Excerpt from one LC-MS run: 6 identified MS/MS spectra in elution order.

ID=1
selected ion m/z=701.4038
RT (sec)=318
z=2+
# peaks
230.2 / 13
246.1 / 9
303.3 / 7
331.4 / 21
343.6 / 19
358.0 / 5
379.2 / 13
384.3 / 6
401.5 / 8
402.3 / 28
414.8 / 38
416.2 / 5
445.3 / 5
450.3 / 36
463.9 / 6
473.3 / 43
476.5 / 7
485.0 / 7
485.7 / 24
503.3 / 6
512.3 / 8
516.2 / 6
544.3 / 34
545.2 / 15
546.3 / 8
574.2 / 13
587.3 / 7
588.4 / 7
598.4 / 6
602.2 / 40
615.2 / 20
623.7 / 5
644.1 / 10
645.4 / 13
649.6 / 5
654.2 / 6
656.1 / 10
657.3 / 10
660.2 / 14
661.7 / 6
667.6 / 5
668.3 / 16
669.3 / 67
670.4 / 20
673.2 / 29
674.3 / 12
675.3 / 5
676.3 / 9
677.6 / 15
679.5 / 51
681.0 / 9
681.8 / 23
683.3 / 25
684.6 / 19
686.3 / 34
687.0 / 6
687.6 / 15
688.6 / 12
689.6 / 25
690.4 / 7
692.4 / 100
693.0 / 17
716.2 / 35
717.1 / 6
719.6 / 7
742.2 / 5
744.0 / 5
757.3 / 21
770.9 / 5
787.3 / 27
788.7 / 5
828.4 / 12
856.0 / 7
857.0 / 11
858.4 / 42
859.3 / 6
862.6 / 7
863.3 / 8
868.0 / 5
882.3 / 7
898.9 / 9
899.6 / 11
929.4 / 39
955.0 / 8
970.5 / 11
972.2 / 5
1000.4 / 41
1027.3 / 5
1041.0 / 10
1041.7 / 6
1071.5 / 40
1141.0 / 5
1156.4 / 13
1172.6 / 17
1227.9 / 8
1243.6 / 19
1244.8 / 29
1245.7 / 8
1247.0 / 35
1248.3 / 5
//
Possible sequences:
* [TMT6plex]-TAAAAAAAAAAVSR	near certain, 99%
Mods: a TMT 6/10/11-plex tag on the N-terminus | Formula: C56[13C]4H105N18[15N]O19 | Calculated mass: 1400.7939 Da
Fragment annotation:
y5 503.3
y6 574.2
y7 645.4
y8 716.2
y9 787.3
y10 858.4
y11 929.4
y12 1000.4
y13 1071.5
b2 402.3
b3 473.3
b4 544.3
b5 615.2
b6 686.3
b7 757.3
b8 828.4
b9 899.6
b10 970.5
b11 1041.7
b2-H2O 384.3
b6-H2O 668.3
a1 303.3
a3 445.3
a4 516.2
a5 587.3
precursor-H2O(2+) 692.4
b4+i 545.2
y8+i 717.1
y10+i 859.3

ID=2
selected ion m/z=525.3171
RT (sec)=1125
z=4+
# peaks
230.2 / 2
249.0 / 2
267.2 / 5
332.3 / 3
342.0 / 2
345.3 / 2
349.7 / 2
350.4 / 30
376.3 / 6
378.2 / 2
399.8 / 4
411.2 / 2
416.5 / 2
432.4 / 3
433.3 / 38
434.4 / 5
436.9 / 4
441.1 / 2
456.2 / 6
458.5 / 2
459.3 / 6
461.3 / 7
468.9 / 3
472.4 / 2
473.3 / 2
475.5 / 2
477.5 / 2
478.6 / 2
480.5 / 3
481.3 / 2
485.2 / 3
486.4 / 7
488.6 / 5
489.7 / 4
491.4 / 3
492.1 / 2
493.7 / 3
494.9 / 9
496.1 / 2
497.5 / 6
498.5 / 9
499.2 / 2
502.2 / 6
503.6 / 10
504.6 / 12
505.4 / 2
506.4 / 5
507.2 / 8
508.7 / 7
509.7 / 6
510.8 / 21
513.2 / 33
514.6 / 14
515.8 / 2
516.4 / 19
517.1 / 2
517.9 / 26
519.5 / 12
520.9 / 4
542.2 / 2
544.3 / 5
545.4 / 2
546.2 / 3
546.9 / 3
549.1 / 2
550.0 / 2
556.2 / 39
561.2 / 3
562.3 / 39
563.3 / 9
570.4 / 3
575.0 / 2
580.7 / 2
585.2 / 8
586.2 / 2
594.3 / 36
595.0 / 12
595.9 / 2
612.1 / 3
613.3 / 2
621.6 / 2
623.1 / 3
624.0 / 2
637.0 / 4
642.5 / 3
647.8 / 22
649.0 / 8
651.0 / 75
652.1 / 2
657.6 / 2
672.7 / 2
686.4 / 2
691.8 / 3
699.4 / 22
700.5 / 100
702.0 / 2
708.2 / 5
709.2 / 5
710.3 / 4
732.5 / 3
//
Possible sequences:
* [TMT6plex]-DIK[TMT6plex]GVSEIVHEGK[TMT6plex]	near certain, 99%
Mods: a TMT 6/10/11-plex tag on the N-terminus, a TMT 6/10/11-plex tag on K3 and a TMT 6/10/11-plex tag on K13 | Formula: C85[13C]12H163N20[15N]3O27 | Calculated mass: 2097.2402 Da
Fragment annotation:
y1 376.3
y2 433.3
y3 562.3
y4 699.4
y4(2+) 350.4
b7(2+) 594.3
b8(2+) 651.0
b9(2+) 700.5
b10(3+) 513.2
b11(3+) 556.2
y2+i 434.4
y3+i 563.3

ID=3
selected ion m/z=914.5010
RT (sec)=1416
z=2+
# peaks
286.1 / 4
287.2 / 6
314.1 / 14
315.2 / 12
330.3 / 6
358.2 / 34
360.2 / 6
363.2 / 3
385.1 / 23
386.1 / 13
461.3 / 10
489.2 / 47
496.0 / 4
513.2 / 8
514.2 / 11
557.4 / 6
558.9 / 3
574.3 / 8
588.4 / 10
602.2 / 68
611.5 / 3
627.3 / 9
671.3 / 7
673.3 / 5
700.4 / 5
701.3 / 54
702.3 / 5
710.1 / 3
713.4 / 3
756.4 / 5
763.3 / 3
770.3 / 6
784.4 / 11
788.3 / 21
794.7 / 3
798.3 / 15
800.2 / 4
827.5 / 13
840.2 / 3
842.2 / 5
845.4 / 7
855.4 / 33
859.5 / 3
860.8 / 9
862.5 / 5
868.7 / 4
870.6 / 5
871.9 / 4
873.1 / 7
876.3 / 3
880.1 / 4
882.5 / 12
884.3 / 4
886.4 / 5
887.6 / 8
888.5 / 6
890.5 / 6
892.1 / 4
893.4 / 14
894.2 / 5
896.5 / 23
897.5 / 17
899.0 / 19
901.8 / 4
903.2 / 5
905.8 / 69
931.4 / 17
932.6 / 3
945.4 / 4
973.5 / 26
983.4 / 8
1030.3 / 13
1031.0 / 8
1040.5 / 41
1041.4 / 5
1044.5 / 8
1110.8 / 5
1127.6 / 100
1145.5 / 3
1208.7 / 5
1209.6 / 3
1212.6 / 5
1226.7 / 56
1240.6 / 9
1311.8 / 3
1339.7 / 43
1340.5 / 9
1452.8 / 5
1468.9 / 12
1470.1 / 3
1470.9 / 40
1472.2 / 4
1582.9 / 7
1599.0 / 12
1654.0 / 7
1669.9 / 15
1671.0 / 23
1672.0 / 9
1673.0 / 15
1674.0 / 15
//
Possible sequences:
* [TMT6plex]-QMLVSGQGPLVENAR	near certain, 99%
Mods: a TMT 6/10/11-plex tag on the N-terminus | Formula: C75[13C]4H135N22[15N]O24S | Calculated mass: 1826.9876 Da
Fragment annotation:
y3 360.2
y5 588.4
y7 798.3
y8 855.4
y9 983.4
y10 1040.5
y12 1226.7
y13 1339.7
y14 1470.9
b1 358.2
b3 602.2
b5 788.3
b6 845.4
b7 973.5
b10 1240.6
b12 1468.9
b13 1582.9
y12-H2O 1208.7
y14-H2O 1452.8
b5-H2O 770.3
b6-H2O 827.5
a1 330.3
a2 461.3
a3 574.3
a4 673.3
a10 1212.6
y4 or b2 489.2
y6 or b4 701.3
y11 or b9 1127.6
precursor-H2O(2+) 905.8
y10+i 1041.4

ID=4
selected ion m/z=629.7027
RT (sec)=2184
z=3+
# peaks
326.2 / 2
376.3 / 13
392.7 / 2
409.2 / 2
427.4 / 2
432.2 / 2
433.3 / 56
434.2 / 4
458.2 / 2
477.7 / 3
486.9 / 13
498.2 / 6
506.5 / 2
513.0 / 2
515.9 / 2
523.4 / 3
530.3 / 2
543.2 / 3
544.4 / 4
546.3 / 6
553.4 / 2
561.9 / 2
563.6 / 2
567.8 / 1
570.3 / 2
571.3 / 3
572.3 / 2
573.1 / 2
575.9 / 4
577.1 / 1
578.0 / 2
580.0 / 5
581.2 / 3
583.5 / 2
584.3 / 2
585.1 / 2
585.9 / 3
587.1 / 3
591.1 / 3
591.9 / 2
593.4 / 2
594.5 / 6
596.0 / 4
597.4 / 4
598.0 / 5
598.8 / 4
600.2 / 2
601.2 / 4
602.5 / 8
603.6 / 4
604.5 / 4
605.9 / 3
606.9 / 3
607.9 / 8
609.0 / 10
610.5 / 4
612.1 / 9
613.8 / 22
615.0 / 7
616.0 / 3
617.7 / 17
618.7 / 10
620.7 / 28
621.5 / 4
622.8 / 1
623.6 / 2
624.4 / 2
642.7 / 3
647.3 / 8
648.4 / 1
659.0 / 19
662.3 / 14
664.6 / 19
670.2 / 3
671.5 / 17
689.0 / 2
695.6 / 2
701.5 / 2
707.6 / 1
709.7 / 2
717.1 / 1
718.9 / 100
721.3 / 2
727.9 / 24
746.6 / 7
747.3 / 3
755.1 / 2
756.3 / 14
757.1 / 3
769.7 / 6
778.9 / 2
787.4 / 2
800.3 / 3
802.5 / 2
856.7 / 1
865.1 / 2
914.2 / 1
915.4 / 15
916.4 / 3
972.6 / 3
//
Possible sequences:
* [TMT6plex]-TNAQTGLPEVTIGK[TMT6plex]	near certain, 99%
Mods: a TMT 6/10/11-plex tag on the N-terminus and a TMT 6/10/11-plex tag on K14 | Formula: C77[13C]8H145N19[15N]2O26 | Calculated mass: 1886.0879 Da
Fragment annotation:
y1 376.3
y2 433.3
y3 546.3
y4 647.3
y5 746.6
y7 972.6
y7(2+) 486.9
b6 802.5
b7 915.4
b10(2+) 620.7
b11(2+) 671.5
b12(2+) 727.9
b13(2+) 756.3
b10-H2O(2+) 612.1
b11-H2O(2+) 662.3
b12-H2O(2+) 718.9
y2+i 434.2
y4+i 648.4
b7+i 916.4

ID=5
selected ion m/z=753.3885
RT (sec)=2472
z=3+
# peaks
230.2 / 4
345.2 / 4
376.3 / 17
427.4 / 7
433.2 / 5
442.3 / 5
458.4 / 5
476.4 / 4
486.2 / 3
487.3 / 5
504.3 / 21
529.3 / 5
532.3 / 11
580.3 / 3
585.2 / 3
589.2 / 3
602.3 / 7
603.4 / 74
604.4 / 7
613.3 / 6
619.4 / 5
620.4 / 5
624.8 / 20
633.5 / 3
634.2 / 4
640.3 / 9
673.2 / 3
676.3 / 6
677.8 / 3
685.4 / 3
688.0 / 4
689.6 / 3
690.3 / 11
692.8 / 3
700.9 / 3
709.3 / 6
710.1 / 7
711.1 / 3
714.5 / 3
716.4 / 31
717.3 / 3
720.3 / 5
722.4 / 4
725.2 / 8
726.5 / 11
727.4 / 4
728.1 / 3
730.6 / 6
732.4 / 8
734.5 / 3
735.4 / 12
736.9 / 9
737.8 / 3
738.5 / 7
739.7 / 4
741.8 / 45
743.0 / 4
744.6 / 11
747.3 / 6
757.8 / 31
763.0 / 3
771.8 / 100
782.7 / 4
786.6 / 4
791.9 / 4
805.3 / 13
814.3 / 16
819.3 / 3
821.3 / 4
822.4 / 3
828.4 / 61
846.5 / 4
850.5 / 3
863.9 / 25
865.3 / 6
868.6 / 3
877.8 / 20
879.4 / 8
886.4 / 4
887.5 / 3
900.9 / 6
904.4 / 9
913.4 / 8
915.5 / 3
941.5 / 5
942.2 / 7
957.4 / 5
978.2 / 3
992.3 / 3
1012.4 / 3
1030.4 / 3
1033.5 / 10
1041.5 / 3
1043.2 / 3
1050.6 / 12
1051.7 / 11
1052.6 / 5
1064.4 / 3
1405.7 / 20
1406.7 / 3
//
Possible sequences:
* [TMT6plex]-QGQTYGETTAIYIAVEER	very likely, 90%
Mods: a TMT 6/10/11-plex tag on the N-terminus | Formula: C96[13C]4H157N24[15N]O34 | Calculated mass: 2257.1429 Da
Fragment annotation:
y3 433.2
y4 532.3
y5 603.4
y6 716.4
y7 879.4
y11(2+) 633.5
y13(2+) 726.5
b11(2+) 690.3
b12(2+) 771.8
b13(2+) 828.4
b14(2+) 863.9
b15-H2O(2+) 904.4
b17-H2O(2+) 1033.5
y5+i 604.4
y6+i 717.3

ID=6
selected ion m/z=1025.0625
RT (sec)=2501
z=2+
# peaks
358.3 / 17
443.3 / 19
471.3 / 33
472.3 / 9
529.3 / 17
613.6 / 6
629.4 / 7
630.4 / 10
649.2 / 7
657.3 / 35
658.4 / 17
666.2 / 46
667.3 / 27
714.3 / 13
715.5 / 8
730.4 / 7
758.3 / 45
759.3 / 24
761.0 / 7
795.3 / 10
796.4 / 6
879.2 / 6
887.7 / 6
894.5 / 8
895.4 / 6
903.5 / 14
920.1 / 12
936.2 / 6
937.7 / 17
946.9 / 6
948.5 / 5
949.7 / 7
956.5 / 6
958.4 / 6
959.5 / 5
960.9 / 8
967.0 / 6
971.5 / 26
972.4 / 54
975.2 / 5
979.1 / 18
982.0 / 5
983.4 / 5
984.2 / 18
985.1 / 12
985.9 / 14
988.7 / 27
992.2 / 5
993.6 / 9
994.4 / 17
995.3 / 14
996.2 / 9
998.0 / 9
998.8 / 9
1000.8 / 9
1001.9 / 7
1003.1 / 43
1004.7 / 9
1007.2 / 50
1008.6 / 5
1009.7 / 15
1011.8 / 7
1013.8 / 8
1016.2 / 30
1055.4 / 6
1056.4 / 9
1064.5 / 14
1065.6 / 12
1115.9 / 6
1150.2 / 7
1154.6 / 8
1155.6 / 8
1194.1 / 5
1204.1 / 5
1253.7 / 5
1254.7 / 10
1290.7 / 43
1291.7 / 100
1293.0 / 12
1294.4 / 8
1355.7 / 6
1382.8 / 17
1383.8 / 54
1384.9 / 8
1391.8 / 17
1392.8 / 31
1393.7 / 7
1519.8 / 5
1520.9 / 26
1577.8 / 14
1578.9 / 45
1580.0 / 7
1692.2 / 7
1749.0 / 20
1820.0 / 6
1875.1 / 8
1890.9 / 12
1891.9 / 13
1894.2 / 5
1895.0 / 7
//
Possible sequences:
* [TMT6plex]-AGLWTPEAVVEHPSAVR isolated at M+1	very likely, 90%
Mods: a TMT 6/10/11-plex tag on the N-terminus | Formula: C90[13C]4H147N24[15N]O26 | Calculated mass: 2047.1054 Da
Fragment annotation:
y5 529.3
y6 666.2
y7 795.3
y8 894.5
y9 993.6
y10 1064.5
y12 1290.7
y13 1391.8
y14 1577.8
b2 358.3
b3 471.3
b4 657.3
b5 758.3
b8 1055.4
b9 1154.6
b10 1253.7
b11 1382.8
b12 1519.8
y6-NH3 649.2
a3 443.3
a4 629.4
a5 730.4
a7 956.5
b3+i 472.3
b4+i 658.4
b5+i 759.3
y7+i 796.4
y10+i 1065.6

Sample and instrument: The sample was obtained from Mus musculus. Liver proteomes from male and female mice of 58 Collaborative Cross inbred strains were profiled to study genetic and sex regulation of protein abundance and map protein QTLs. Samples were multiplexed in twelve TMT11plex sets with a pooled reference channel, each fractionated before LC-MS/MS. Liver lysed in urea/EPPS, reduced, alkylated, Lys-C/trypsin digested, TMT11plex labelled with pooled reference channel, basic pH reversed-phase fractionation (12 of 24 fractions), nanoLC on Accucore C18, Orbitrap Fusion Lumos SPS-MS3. Conditions of this sample: material: liver; strain: Collaborative Cross inbred strains (mixed); mixed: 10 Collaborative Cross mice of both sexes plus pooled reference channel. Enzyme used for proteolysis: trypsin. Acquisition: CID on Orbitrap Fusion Lumos. Fragment m/z values are accurate only to about 0.5.